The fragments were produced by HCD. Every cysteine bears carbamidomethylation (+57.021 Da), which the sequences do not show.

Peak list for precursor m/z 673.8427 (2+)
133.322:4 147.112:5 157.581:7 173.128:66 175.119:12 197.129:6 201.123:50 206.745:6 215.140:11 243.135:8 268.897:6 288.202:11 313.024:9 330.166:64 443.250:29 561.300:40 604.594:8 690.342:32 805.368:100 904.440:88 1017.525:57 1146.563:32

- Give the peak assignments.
  175.119 is y1; 288.202 is y2; 561.300 is y5; 690.342 is y6; 805.368 is y7; 904.440 is y8; 1017.525 is y9; 1146.563 is y10; 201.123 is b2; 330.166 is b3; 443.250 is b4; 173.128 is a2; 215.140 is LE-CO internal; 243.135 is LE internal

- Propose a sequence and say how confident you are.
  SLELVDESGEIR
Posterior probability: 0.99
Also possible: none in contention